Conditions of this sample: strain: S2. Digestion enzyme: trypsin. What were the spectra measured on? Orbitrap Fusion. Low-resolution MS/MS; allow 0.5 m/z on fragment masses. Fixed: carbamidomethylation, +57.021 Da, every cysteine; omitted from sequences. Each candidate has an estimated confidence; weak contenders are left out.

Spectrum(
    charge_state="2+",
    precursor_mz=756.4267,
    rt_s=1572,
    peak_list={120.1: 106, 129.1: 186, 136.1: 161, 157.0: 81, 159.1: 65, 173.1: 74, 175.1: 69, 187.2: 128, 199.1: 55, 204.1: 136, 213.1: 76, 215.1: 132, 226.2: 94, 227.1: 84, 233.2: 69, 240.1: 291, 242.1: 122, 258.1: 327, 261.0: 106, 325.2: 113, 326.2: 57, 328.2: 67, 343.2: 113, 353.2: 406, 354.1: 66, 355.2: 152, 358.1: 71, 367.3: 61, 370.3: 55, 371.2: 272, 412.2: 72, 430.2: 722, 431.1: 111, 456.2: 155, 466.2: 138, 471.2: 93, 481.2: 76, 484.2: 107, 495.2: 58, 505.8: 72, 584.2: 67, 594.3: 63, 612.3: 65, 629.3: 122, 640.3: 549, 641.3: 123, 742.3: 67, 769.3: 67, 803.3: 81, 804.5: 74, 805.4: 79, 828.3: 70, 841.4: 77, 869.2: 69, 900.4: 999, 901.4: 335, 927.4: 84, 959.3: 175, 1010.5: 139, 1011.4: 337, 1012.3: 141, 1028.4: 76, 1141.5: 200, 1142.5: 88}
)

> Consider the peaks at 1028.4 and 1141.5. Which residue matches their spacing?
Delta = 113.1; match: leucine or isoleucine (L/I) (residue mass 113.1).

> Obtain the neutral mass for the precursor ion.
The neutral mass is 1510.839 Da, from (m/z − 1.00728) × 2.

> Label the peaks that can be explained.
204.1: y2+; 430.2: y4+; 640.3: y6+; 803.3: y7+; 900.4: y8+; 1028.4: y9+; 1141.5: y10+; 157.0: b2+; 258.1: b3+; 371.2: b4+; 484.2: b5+; 612.3: b6+; 187.2: y2-NH3+; 412.2: y4-H2O+; 1010.5: y9-H2O+; 1011.4: y9-NH3+; 505.8: y9-H2O++; 240.1: b3-H2O+; 353.2: b4-H2O+; 466.2: b5-H2O+; 594.3: b6-H2O+; 343.2: a4+; 456.2: a5+; 129.1: a2+ or y1-H2O+; 136.1: imm Y; 431.1: y4+ isotope; 641.3: y6+ isotope; 901.4: y8+ isotope; 1012.3: y9-NH3+ isotope; 1142.5: y10+ isotope

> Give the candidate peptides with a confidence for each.
1) GVTILQPYPLPEGK	99%